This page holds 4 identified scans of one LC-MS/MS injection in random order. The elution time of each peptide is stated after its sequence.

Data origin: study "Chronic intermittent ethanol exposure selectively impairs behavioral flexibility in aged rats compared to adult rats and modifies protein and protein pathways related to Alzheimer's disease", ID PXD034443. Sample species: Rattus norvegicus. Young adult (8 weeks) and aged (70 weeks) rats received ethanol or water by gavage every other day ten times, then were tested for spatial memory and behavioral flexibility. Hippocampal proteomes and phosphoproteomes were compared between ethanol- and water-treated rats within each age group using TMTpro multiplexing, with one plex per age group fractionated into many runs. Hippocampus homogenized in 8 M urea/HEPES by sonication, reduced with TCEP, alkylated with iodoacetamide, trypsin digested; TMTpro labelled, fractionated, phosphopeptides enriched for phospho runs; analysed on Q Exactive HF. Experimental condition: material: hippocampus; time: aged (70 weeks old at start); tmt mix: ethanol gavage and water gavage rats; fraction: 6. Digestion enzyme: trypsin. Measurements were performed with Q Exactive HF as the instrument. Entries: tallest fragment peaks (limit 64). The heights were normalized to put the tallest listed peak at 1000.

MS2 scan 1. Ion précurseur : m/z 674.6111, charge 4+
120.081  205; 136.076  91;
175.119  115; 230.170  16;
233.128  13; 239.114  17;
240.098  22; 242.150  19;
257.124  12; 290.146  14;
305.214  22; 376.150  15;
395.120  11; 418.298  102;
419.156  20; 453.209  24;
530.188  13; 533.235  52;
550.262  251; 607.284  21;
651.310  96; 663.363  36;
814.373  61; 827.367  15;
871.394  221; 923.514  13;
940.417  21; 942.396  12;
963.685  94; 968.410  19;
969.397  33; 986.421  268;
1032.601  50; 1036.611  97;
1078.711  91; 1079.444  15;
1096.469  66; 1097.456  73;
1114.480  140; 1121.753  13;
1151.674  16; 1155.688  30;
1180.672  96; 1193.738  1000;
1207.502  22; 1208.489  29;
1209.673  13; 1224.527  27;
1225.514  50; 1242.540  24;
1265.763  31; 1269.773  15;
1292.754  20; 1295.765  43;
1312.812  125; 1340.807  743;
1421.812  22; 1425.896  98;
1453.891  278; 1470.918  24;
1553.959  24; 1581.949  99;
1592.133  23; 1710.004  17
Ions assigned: y(1) = 175.12, y(2) = 290.15, y(3) = 453.21, y(4) = 550.26, y(5) = 651.31, y(6) = 814.37, y(7) = 871.39, y(8) = 986.42, y(9) = 1114.48, y(10) = 1242.54, b(1) = 418.30, b(3) = 963.69, b(4) = 1078.71, b(5) = 1193.74, b(6) = 1340.81, b(7) = 1453.89, b(8) = 1581.95, b(9) = 1710.00, y(4)-17 = 533.24, y(8)-18 = 968.41, y(8)-17 = 969.40, y(9)-18 = 1096.47, y(9)-17 = 1097.46, y(10)-18 = 1224.53, y(10)-17 = 1225.51, a(6) = 1312.81, a(7) = 1425.90, a(8) = 1553.96, internal LQ = 242.15, internal QQ = 257.12, internal PYD = 376.15, internal K[TMTpro]DD = 663.36, Imm-F = 120.08, Imm-Y = 136.08, whole tag = 305.21
ID: [TMTpro]-LIK[TMTpro]DDFLQQN[Deamidated]GYTPYDR (confidence 99%)
Elution time: 75.7 minutes

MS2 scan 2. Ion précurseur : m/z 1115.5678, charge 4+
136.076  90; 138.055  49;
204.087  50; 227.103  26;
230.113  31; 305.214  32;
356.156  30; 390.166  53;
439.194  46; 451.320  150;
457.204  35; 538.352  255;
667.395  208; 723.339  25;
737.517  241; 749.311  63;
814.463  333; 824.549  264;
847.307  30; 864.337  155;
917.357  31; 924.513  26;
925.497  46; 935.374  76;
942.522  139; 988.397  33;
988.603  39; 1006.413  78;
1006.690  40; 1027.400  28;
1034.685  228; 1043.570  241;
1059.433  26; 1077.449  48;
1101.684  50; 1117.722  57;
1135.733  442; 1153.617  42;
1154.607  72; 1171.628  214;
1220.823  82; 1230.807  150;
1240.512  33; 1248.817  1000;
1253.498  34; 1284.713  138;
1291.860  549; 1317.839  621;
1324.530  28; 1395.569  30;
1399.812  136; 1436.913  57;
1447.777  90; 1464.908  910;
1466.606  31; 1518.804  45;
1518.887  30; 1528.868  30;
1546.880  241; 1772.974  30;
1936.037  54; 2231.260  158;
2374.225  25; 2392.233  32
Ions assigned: y(1) = 451.32, y(2) = 538.35, y(3) = 667.40, y(4) = 814.46, y(5) = 942.52, y(6) = 1043.57, y(7) = 1171.63, y(8) = 1284.71, y(9) = 1447.78, y(10) = 1518.80, b(1) = 737.52, b(2) = 824.55, b(4) = 1034.69, b(5) = 1135.73, b(6) = 1248.82, b(7) = 1399.81, b(8) = 1546.88, b(10) = 1772.97, b(11) = 1936.04, b(16) = 2392.23, y(5)-18 = 924.51, y(5)-17 = 925.50, y(7)-18 = 1153.62, y(7)-17 = 1154.61, b(5)-18 = 1117.72, b(6)-18 = 1230.81, b(8)-18 = 1528.87, b(16)-18 = 2374.23, a(4) = 1006.69, a(6) = 1220.82, a(8) = 1518.89, internal PE = 227.10, internal QT = 230.11, internal PGSN = 356.16, internal PEY = 390.17, internal PGSNT = 457.20, internal PLTIC[Trioxidation]F = 723.34, Imm-Y = 136.08, whole tag = 305.21
ID: [TMTpro]-K[TMTpro]SPLTIC[Trioxidation]FPEYPGSNTYEDAAAYIQTQFESK[TMTpro] (confidence 90%)
Elution time: 101.5 minutes

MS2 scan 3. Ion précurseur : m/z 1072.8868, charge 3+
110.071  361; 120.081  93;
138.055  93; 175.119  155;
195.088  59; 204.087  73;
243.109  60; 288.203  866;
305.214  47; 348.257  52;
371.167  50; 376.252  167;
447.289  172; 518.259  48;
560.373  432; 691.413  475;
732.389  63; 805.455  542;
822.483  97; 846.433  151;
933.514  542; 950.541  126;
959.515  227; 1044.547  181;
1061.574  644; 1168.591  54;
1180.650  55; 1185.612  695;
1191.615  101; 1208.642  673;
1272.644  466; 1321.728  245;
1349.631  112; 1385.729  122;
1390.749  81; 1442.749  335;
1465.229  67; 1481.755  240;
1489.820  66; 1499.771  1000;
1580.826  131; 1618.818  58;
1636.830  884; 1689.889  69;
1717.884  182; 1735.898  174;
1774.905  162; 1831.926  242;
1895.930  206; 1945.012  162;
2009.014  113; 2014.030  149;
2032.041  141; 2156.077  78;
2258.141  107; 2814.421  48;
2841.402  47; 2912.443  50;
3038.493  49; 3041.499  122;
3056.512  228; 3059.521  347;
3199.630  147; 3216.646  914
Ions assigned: y(1) = 175.12, y(2) = 288.20, y(4) = 518.26, y(6) = 732.39, y(7) = 846.43, y(8) = 959.52, y(10) = 1185.61, y(11) = 1272.64, y(12) = 1385.73, y(13) = 1442.75, y(14) = 1499.77, y(15) = 1636.83, y(16) = 1735.90, y(17) = 1895.93, y(18) = 2009.01, y(19) = 2156.08, y(25) = 2841.40, b(1) = 376.25, b(2) = 447.29, b(3) = 560.37, b(4) = 691.41, b(5) = 805.46, b(6) = 933.51, b(7) = 1061.57, b(8) = 1208.64, b(9) = 1321.73, b(10) = 1481.76, b(11) = 1580.83, b(12) = 1717.88, b(13) = 1774.91, b(14) = 1831.93, b(15) = 1945.01, b(16) = 2032.04, b(18) = 2258.14, b(23) = 2814.42, b(24)^2 = 1465.23, y(10)-17 = 1168.59, y(15)-18 = 1618.82, b(7)-17 = 1044.55, b(8)-17 = 1191.62, b(16)-18 = 2014.03, b(24)-17 = 2912.44, a(1) = 348.26, a(8) = 1180.65, a(12) = 1689.89, precursor = 3216.65, internal HG = 195.09, internal NQ = 243.11, internal NQQ = 371.17, Imm-H = 110.07, Imm-F = 120.08, whole tag = 305.21
ID: [TMTpro]-AALMNQQFLC[Carbamidomethyl]VHGGLSPEINTLDDIR (confidence 99%)
Elution time: 87.4 minutes

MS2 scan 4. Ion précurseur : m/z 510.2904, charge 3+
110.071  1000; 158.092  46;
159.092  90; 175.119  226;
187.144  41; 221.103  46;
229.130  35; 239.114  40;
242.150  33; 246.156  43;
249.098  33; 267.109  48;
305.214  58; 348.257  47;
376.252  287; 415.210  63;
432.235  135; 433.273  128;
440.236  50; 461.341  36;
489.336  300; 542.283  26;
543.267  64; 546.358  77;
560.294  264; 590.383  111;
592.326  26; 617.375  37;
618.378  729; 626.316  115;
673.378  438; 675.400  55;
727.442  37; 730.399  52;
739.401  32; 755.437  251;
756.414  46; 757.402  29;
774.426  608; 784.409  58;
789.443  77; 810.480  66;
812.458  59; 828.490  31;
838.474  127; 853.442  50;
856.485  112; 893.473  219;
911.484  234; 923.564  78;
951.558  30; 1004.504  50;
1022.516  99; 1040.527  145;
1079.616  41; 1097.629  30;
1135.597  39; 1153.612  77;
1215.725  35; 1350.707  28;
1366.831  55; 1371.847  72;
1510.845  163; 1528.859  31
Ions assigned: y(1) = 175.12, y(2) = 246.16, y(3) = 432.24, y(4) = 560.29, y(5) = 673.38, y(6) = 774.43, y(7) = 911.48, y(8) = 1040.53, y(9) = 1153.61, b(1) = 376.25, b(2) = 489.34, b(3) = 618.38, b(4) = 755.44, b(5) = 856.49, b(7) = 1097.63, y(1)-17 = 158.09, y(2)-17 = 229.13, y(3)-17 = 415.21, y(4)-18 = 542.28, y(4)-17 = 543.27, y(6)-18 = 756.41, y(6)-17 = 757.40, y(7)-18 = 893.47, y(8)-18 = 1022.52, y(9)-18 = 1135.60, b(5)-18 = 838.47, b(6)-18 = 951.56, b(7)-18 = 1079.62, a(1) = 348.26, a(2) = 461.34, a(3) = 590.38, a(4) = 727.44, a(5) = 828.49, precursor = 1528.86, internal HT-18 = 221.10, internal HT = 239.11, internal LQ = 242.15, internal EH-18 = 249.10, internal EH = 267.11, Imm-H = 110.07, Imm-W = 159.09, whole tag = 305.21
ID: [TMTpro]-AIEHTLQWAR (confidence 99%)
Elution time: 50.0 minutes